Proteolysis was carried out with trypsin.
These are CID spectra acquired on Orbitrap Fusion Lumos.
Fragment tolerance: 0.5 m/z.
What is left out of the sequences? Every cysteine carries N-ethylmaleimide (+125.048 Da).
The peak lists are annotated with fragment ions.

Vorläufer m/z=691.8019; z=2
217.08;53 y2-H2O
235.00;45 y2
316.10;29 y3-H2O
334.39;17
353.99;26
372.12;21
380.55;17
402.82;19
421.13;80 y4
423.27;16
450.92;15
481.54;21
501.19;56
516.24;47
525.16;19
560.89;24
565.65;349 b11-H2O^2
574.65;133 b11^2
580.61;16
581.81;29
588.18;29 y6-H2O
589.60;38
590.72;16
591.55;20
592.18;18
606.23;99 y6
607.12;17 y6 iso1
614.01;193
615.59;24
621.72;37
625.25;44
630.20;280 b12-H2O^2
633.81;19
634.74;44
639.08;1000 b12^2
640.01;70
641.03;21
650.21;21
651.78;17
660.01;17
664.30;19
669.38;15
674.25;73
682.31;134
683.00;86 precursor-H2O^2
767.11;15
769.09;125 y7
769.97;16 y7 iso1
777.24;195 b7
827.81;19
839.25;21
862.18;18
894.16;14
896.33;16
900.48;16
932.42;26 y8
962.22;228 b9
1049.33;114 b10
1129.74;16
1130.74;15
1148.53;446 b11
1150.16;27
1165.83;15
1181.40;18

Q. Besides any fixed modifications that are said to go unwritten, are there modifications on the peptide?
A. None.

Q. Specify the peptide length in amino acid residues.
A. Residues: 13.

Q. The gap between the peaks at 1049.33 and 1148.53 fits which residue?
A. The difference is 99.20, which corresponds to valine (V), residue mass 99.07.

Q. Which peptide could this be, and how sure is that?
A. HGANAYYGQSVES
Reliability: 99%

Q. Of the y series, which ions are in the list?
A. y2, y4, y6, y7 and y8.

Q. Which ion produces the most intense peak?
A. Peak m/z 639.08 -> b12^2: the first 12 residues (HGANAYYGQSVE), charge 2+.

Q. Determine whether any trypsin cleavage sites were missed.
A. Missed cleavages: none.

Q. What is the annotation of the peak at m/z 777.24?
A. The identity of the m/z 777.24 peak is b7: the first 7 residues (HGANAYY), charge 1+.